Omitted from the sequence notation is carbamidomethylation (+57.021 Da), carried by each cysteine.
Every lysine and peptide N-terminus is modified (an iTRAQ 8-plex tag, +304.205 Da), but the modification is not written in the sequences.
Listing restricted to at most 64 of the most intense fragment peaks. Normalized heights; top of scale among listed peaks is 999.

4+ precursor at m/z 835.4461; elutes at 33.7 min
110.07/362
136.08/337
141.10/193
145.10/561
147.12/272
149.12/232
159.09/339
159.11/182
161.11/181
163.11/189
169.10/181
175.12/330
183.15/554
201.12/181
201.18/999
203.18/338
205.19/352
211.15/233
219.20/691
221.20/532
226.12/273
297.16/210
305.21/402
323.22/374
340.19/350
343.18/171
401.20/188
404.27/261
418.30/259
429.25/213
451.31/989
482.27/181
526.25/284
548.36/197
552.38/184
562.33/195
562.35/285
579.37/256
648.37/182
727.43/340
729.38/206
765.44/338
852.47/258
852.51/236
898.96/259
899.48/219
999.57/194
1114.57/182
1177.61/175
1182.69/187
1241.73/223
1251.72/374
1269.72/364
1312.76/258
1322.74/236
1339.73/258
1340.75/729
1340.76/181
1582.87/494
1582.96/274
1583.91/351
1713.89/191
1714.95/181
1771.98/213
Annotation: 451.31 [y1 +K], 579.37 [y2 +Q], 765.44 [y3 +W], 852.47 [y4 +S], 999.57 [y5 +F], 1114.57 [y6 +D], 1182.69 [b5], 1269.72 [b6 +S], 1340.76 [b7 +A], 727.43 [b8^2+ +I], 1582.87 [b9 +E], 1713.89 [b10 +M], 562.35 [y2-17], 1251.72 [b6-18], 1322.74 [b7-18], 898.96 [b11-18^2+], 899.48 [b11-17^2+], 1241.73 [a6], 1312.76 [a7], 159.09 [imm(W)]
Sequence: KTQESSAIEMTPIEADFSWQK
Match probability: 99%
Formula: C127[13C]21H236N35[15N]3O46S
Monoisotopic mass: 3337.7632 Da
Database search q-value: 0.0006
Organism: Felis catus
Order not shown by the fragments: K1-S5, T11-A15

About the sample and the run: In terms of species, the sample is from Felis catus. Recorded for this sample: time: 7 days post-infection. Digestion enzyme: trypsin. The mass spectrometer was TripleTOF 5600.